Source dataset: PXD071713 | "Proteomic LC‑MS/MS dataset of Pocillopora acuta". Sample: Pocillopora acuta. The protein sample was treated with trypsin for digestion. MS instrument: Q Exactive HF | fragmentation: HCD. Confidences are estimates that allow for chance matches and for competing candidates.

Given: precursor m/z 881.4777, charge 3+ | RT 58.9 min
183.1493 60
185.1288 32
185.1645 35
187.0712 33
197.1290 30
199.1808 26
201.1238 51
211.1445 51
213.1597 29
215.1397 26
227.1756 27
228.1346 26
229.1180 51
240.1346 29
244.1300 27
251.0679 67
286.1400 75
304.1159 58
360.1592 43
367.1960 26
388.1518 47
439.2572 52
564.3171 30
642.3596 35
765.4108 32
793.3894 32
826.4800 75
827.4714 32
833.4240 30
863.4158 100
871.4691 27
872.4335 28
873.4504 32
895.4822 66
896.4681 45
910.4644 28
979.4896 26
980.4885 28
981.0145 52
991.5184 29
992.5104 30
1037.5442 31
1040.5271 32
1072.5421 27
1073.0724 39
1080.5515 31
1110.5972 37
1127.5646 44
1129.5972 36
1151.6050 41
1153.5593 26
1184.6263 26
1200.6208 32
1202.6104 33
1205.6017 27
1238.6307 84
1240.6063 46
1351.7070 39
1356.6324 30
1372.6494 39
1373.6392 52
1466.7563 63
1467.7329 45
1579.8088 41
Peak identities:
863.4158 → y7-NH3
1238.6307 → y11
286.1400 → b3
895.4822 → y16(2+)
1466.7563 → y13
981.0145 → y18(2+)
439.2572 → internal-PLLD
1151.6050 → y10
1579.8088 → y14
1351.7070 → y12
1073.0724 → y20(2+)
1129.5972 → y21(2+)
187.0712 → b2
765.4108 → y6
1080.5515 → y9
1037.5442 → y19(2+)
244.1300 → y2-H2O
367.1960 → b4-H2O
Assignment: EGVVLALGNPLLDISATVDKDFLDK (high)
Elemental formula: C119H196N28O39
Precursor error: -3.8 ppm
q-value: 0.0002
Order not shown by the fragments: E1-G2, G8-N9, P10-L11, T17-D19, K20-K25